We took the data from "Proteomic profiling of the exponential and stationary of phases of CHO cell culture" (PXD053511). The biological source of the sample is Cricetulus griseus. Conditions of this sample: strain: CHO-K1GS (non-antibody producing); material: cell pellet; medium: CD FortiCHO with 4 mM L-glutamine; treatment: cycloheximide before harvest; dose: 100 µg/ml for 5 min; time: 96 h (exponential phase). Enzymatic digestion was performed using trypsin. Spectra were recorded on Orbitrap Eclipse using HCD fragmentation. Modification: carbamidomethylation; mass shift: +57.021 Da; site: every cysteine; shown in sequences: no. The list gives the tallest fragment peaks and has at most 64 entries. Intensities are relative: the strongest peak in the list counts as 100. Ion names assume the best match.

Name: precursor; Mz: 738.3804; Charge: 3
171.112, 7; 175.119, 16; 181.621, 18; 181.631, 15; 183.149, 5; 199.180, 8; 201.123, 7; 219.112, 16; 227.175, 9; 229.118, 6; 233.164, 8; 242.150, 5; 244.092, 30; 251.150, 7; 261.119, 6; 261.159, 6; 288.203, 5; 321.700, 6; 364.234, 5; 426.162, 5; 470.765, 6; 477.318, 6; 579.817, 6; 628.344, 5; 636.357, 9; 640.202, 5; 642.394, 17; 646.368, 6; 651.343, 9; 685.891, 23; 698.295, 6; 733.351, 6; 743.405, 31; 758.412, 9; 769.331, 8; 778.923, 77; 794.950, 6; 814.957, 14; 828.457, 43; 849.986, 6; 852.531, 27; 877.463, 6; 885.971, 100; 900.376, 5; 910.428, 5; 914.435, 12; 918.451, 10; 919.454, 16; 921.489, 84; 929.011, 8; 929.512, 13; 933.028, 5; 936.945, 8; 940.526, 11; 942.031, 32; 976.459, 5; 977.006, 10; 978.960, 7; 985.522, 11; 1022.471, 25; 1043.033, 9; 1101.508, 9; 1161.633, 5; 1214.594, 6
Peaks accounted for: y(1) +R 175.119, y(7) 929.512, y(10) 2+ +GTA 579.817, y(11) 2+ +L 636.357, y(12) 2+ +V 685.891, y(13) 2+ +D 743.405, y(14) 2+ +A 778.923, y(15) 2+ +V 828.457, y(16) 2+ +D 885.971, y(17) 2+ +A 921.489, y(18) 2+ +Q 985.522, y(19) 2+ +D 1043.033, b(3) +GAD 244.092, y(16)-NH3 2+ 877.463, y(18)-NH3 2+ 977.006, b(5)-NH3 426.162, int(VA) 171.112
Call: GADQADVADVLGTALEELNRR
Certainty: confident
Could also be: none found
Molecular formula: C91H153N29O35
Calculated monoisotopic mass: 2212.1084 Da
Intensity explained: 52%
Bond coverage: 12 of 20
Measured neutral mass: 2212.119 Da